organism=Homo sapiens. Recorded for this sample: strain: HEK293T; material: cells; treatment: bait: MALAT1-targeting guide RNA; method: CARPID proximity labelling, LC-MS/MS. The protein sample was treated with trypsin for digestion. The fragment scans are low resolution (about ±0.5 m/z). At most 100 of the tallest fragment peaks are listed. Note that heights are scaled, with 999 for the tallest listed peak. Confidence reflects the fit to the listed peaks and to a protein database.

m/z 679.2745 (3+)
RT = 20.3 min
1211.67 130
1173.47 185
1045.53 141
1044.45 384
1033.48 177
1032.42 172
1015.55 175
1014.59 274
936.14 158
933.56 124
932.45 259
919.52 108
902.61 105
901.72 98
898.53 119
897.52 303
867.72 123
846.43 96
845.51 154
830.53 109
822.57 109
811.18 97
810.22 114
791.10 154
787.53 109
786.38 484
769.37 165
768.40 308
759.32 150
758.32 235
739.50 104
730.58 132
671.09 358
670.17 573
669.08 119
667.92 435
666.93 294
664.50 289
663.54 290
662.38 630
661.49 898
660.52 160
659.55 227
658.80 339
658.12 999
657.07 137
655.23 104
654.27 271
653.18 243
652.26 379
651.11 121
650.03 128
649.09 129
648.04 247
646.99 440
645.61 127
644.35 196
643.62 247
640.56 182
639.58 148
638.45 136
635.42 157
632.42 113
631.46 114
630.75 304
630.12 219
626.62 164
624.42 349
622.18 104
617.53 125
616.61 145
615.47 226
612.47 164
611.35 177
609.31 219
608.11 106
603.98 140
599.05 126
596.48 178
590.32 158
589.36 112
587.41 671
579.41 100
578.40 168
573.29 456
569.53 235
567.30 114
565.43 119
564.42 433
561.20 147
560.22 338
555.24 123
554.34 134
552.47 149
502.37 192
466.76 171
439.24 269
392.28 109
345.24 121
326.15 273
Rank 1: GM[Oxidation]GGHGYGGAGDASSGFHGGHF (95%)
Modifications: oxidation on M2
Formula: C86H114N28O29S
Bonds covered: 11 of 21
Peptide ends: one end was not made by the enzyme
Residues whose order the peaks leave open: G1-G4, G6-G8, G9-G11, G16-F17, G19-H21
Identified fragments: 554.34 -> y5, 560.22 -> y11++, 573.29 -> y18+++, 587.41 -> b14-H2O++, 596.48 -> b14++, 630.75 -> b15-H2O++, 652.26 -> y14++, 758.32 -> y7, 759.32 -> y7 13C, 791.10 -> y17++, 810.22 -> b18++, 845.51 -> y8, 846.43 -> y8 13C, 932.45 -> y9, 933.56 -> y9 13C, 936.14 -> b21++, 1033.48 -> b12